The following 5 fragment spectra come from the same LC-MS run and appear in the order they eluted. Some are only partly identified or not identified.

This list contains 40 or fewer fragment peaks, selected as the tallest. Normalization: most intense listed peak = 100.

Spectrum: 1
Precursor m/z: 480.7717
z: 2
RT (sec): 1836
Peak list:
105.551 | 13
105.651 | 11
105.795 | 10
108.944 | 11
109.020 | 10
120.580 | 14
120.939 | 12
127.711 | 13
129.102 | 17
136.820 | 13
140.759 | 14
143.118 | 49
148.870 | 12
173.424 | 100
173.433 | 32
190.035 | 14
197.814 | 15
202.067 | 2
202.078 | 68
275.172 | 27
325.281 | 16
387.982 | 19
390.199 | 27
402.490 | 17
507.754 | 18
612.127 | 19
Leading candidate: unassigned
Observed mass: 959.529 Da

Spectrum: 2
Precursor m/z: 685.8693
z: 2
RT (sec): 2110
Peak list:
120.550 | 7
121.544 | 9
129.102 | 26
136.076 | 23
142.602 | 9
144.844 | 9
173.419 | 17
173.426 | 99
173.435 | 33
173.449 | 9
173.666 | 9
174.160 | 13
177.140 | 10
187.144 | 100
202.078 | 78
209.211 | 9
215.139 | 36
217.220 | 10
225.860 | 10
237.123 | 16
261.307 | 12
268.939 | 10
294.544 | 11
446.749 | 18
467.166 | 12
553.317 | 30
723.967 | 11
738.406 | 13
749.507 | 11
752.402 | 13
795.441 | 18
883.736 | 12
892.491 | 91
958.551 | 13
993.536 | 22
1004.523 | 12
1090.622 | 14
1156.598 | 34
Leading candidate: TIYTPGSTVLYR
Certainty: fairly confident, 90%
Calculated monoisotopic mass: 1369.7242 Da
Precursor error: -0.1 ppm
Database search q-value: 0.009
Observed mass: 1369.724 Da
Residues the ladder does not order: T1-I2, S7-R12
Annotation:
mz,ion
738.406,y6
795.441,y7
892.491,y8
446.749,y8^2+
993.536,y9
1156.598,y10
215.139,b2
187.144,a2
136.076,immonium Y

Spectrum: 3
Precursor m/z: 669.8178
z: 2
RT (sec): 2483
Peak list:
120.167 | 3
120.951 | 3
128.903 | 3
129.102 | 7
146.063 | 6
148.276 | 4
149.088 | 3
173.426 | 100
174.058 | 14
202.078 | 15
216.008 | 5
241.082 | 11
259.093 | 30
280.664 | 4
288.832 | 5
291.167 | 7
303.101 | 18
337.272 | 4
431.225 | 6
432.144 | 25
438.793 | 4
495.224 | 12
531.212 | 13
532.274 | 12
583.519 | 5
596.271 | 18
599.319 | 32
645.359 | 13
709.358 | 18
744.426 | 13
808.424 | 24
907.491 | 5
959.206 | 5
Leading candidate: (ac)-MEEVVITGM(ox)SGK
Certainty: confident, 99%
Calculated monoisotopic mass: 1337.6207 Da
Precursor error: +0.3 ppm
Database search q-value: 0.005
Observed mass: 1337.621 Da
Residues the ladder does not order: G8-M9, S10-K12
Annotation:
mz,ion
291.167,y3
495.224,y5
596.271,y6
709.358,y7
808.424,y8
907.491,y9
174.058,b1
303.101,b2
432.144,b3
531.212,b4
129.102,y1-H2O
431.225,y5-CH4SO
532.274,y6-CH4SO
645.359,y7-CH4SO
744.426,y8-CH4SO
146.063,a1

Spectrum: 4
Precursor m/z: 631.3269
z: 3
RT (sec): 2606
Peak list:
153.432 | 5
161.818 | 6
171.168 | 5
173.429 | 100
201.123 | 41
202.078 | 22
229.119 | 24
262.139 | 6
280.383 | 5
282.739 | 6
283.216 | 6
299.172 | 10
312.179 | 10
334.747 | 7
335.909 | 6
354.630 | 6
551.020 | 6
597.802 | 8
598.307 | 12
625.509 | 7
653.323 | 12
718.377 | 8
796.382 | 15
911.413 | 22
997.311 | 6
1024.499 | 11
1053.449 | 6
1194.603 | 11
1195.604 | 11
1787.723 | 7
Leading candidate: DLVELQGLIDAHFEHR
Certainty: fairly confident, 90%
Calculated monoisotopic mass: 1890.9588 Da
Precursor error: +0.0 ppm
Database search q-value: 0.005
Observed mass: 1890.959 Da
Residues the ladder does not order: D1-L2, V3-E4, L5-Q6, G7-L8, A11-E14, H15-R16
Annotation:
mz,ion
312.179,y2
796.382,y6
911.413,y7
1024.499,y8
1194.603,y10
597.802,y10^2+
718.377,y12^2+
229.119,b2
653.323,y11-NH3^2+
201.123,a2
299.172,internal LQG
1195.604,y10 13C

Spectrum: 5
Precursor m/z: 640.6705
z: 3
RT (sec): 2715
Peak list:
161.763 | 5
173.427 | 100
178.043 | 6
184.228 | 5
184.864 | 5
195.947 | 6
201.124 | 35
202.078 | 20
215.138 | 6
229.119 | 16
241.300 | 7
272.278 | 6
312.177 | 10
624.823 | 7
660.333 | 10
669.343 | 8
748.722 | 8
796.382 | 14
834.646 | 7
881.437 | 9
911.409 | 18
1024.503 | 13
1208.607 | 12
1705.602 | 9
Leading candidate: DLIELQALIDAHFEHR
Certainty: fairly confident, 90%
Calculated monoisotopic mass: 1918.9901 Da
Precursor error: -0.2 ppm
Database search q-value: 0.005
Observed mass: 1918.990 Da
Residues the ladder does not order: D1-L2, I3-Q6, A7-L8, A11-E14, H15-R16
Annotation:
mz,ion
312.177,y2
796.382,y6
911.409,y7
1024.503,y8
1208.607,y10
229.119,b2
660.333,y11-NH3^2+
201.124,a2

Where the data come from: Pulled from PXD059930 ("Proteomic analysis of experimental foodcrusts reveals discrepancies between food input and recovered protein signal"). Salmon, beef fat and beetroot were mixed in 20% steps (21 mixtures), cooked repeatedly in ceramic vessels and the charred foodcrust was sampled after the 1st, 5th and 9th cooking and after 52 days of burial. Proteomics tested how well the recovered proteins reflect the food input. This deposit holds a few food reference runs and a foodcrust run. Protein cleavage by trypsin. Peptides were fragmented with HCD and the spectra were recorded on Orbitrap Fusion.